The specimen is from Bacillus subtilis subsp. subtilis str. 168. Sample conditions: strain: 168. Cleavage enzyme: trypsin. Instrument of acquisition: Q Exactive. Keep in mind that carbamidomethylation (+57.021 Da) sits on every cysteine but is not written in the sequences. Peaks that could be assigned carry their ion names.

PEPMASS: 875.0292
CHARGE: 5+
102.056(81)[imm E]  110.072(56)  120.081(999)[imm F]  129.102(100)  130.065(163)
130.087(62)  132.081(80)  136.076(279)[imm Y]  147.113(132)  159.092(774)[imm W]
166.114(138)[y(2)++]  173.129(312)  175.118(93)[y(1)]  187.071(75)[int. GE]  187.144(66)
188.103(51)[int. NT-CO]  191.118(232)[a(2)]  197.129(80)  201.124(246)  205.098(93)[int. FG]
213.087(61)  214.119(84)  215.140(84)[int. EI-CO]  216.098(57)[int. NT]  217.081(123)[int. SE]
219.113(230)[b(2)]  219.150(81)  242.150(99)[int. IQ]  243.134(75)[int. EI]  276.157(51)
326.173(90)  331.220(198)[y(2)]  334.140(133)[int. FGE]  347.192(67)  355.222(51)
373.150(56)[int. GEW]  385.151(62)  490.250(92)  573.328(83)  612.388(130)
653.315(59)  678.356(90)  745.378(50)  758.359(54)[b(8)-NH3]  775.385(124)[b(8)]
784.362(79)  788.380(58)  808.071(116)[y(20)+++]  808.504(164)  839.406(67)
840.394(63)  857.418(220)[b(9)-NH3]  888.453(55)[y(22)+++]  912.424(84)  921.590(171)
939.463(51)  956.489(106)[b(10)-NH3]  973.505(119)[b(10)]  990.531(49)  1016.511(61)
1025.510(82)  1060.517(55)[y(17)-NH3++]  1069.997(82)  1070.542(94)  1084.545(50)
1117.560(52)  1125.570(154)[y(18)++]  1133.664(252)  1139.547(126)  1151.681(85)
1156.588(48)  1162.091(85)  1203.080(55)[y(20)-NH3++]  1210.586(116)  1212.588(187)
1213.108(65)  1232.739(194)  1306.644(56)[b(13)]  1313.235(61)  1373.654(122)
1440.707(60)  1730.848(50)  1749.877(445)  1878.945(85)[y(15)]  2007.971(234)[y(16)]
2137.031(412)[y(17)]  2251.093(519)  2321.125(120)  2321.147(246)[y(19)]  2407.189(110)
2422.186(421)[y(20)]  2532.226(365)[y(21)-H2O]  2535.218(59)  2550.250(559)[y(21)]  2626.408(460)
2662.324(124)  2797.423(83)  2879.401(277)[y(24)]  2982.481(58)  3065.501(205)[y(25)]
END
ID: AFINGNTGVVFGEWSEIQTAIEENQSKIE[+14.0157]DYVVENDRR (less likely, 10%); else AFINGNTGVVFGEWSEIQTAIEENQSKIEDYVVE[+14.0157]NDRR (less likely, 10%); else AFINGNTGVVFGEWSEIQTAIEENQSKIED[+14.0157]YVVENDRR (less likely, 5%); else AFINGNTGVVFGEWSEIQTAIEENQSKIEDYVVEND[+14.0157]RR (less likely, 5%)
Neutral mass: 4370.110 Da